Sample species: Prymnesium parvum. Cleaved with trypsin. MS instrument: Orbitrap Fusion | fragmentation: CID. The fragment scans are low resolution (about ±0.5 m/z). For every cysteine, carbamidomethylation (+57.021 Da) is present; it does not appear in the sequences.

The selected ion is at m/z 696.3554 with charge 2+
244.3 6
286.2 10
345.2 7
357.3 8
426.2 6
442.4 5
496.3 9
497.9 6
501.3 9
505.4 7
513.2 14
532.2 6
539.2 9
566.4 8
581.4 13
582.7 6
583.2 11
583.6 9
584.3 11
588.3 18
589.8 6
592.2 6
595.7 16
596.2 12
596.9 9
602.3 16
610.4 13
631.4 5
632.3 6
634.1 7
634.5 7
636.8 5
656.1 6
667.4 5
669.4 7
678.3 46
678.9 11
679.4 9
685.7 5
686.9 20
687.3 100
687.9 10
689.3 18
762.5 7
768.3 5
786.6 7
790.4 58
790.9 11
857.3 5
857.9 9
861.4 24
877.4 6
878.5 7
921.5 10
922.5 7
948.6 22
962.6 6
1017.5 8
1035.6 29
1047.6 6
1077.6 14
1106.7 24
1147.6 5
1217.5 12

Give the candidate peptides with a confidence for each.
TAIASSATTNEGLR 99%

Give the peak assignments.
[(286.2, "b3"), (345.2, "y3"), (357.3, "b4"), (426.2, "b5-18"), (513.2, "b6-18"), (584.3, "b7-18"), (588.3, "y5"), (602.3, "b7"), (610.4, "y12^2"), (687.3, "parent-18^2"), (689.3, "y6"), (786.6, "b9-18"), (790.4, "y7"), (861.4, "y8"), (948.6, "y9"), (1017.5, "y10-18"), (1035.6, "y10"), (1047.6, "b11"), (1106.7, "y11"), (1217.5, "b13")]